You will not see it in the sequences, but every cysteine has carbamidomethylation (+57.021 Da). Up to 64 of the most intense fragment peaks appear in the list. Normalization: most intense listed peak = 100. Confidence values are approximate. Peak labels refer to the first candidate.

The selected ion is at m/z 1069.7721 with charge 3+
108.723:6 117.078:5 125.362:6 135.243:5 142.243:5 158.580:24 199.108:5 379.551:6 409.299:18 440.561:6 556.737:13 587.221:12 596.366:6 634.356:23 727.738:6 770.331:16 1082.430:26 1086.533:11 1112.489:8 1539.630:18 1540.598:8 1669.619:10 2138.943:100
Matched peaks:
  1112.489 y9
  556.737 y9²⁺
  1539.630 y13
  770.331 y13²⁺
  1082.430 b12
  1540.598 b17
  587.221 int PSGCGQ
Possible identities:
* GGQGHGCVSGGQPSGCGQPESNPCSQSYSQR (prob. 60%)

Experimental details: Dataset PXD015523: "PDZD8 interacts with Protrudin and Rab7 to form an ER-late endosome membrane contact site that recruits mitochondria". Source organism: Homo sapiens. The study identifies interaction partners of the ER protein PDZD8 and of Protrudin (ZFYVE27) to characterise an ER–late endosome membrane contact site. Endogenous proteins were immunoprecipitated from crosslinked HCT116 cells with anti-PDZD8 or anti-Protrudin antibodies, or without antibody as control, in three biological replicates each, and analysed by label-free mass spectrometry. DSP-crosslinked HCT116 lysates; antibody pull-down on protein G magnetic beads, on-column trypsin digestion, C18 StageTips; 50 cm PepMap column, 140 min gradient, Q Exactive Plus, data-dependent top-10 HCD; MaxQuant/Andromeda peak lists. Sample details: strain: HCT116; material: cells; treatment: DSP crosslinking; extract: immunoprecipitation, on-bead tryptic digest. The protease used was trypsin. Spectra from Q Exactive Plus. Note that fragments of known charge are reported as if singly charged.